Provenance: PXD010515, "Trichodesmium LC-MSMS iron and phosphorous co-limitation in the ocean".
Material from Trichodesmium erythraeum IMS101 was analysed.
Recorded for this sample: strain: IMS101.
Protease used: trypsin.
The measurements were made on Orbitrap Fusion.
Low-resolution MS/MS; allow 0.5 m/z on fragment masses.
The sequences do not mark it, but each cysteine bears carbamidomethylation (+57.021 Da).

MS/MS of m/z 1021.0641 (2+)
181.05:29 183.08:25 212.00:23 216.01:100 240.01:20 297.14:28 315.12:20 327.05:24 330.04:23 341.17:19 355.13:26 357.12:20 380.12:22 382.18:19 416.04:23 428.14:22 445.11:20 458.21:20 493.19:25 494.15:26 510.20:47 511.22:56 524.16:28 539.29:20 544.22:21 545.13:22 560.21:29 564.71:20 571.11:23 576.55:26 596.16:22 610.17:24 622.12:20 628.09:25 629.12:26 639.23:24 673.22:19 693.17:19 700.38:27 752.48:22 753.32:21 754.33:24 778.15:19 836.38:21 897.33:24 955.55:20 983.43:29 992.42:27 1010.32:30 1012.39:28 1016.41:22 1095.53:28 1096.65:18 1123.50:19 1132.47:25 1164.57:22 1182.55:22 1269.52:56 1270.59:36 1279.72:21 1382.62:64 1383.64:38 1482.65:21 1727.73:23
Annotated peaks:
y4: 510.20
y5: 639.23
y6: 752.48
y9: 1095.53
y10: 1182.55
y11: 1269.52
y12: 1382.62
b2: 216.01
b3: 315.12
b6: 560.21
y3-H2O: 355.13
y4-NH3: 493.19
y10-H2O: 1164.57
b3-H2O: 297.14
b8-H2O: 754.33
a12: 1132.47
y9+i: 1096.65
y11+i: 1270.59
y12+i: 1383.64
Likeliest peptide: SQVSTGVISSLTELEHLIK (prob. 99%)
Mods: none
Molecular formula: C89H153N23O31
Precursor error: +1.6 ppm
Intensity explained: 38%
Bonds covered: 10 of 18
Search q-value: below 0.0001
Precursor neutral mass: 2040.114 Da